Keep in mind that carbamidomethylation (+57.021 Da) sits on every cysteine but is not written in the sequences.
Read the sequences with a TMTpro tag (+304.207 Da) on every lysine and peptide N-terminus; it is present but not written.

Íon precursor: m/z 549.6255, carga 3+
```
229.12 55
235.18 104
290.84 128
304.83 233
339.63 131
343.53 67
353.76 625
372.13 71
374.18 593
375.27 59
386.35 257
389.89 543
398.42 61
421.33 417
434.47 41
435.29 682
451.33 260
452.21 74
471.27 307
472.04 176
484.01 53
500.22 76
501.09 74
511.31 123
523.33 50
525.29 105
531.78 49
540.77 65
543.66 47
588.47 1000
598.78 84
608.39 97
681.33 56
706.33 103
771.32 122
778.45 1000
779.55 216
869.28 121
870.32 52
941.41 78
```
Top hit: S(ph)PHYPMVK
Certainty: 99%
Modified residues: phosphorylation on S1; Theoretical neutral mass: 1645.8548 Da; Intensity explained: 72%; Bonds covered: 5 of 7; Protein: Smad nuclear-interacting protein 1 (Snip1, Q8BIZ6); Species: Mus musculus; Neutral mass: 1645.855 Da; Termini: one end was not made by the enzyme
Labelled peaks: 304.83 b3-H3PO4^2+, 353.76 b3^2+, 386.35 b4-H3PO4^2+, 389.89 y4^2+, 435.29 b4^2+, 451.33 y1, 452.21 y1 M+1, 471.27 y5^2+ or b2-H3PO4, 484.01 b5^2+, 500.22 b6-H3PO4^2+, 543.66 precursor-H2O^3+, 588.47 y7^2+, 598.78 b7^2+, 608.39 b3-H3PO4, 681.33 y3, 706.33 b3, 771.32 b4-H3PO4, 778.45 y4, 779.55 y4 M+1, 869.28 b4, 870.32 b4 M+1, 941.41 y5

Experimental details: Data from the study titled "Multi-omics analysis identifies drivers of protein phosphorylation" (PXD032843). Biological source: Mus musculus. Sample details: strain: Collaborative Cross strains (mixed in multiplex); material: kidney; treatment: fasted 6 hours; extract: Fe-NTA phosphopeptide enrichment; multiplexed samples: male and female mice of 58 Collaborative Cross strains plus pooled reference. Protease: Lys-C. Acquired with CID fragmentation. The fragment scans are low resolution (about ±0.5 m/z).